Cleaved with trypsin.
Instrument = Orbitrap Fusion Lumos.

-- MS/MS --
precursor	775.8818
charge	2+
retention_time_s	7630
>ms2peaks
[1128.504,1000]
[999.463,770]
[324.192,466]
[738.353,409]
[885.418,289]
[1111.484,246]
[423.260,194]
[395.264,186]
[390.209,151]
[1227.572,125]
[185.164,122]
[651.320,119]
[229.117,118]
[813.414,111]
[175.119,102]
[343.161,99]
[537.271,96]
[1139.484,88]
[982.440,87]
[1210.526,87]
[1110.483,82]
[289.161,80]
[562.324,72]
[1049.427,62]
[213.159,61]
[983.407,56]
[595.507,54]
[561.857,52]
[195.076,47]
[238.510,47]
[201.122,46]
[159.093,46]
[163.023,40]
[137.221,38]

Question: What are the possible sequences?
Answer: (pyro)-QVLVENFSNFTNR (prob. 99%)

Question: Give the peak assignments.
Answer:
- 175.12: y1
- 185.16: int. VL-CO
- 201.12: int. VE-CO
- 213.16: int. VL
- 229.12: int. VE
- 289.16: y2
- 324.19: b3
- 343.16: int. VEN
- 390.21: y3
- 395.26: a4
- 423.26: b4
- 651.32: y5
- 738.35: y6
- 813.41: b7
- 885.42: y7
- 982.44: y8-NH3
- 999.46: y8
- 1111.48: y9-NH3
- 1128.50: y9
- 1227.57: y10

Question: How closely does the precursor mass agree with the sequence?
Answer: The m/z calculates to 775.8835, so the error is -2.2 ppm.

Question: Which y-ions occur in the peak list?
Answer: y1, y2, y3, y5, y6, y7, y8, y9 and y10.

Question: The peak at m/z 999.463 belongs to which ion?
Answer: Assignment for m/z 999.463: y8, i.e. the last 8 residues (NFSNFTNR), charge 1+.

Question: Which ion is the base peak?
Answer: m/z 1128.504 = y9; the last 9 residues (ENFSNFTNR), charge 1+.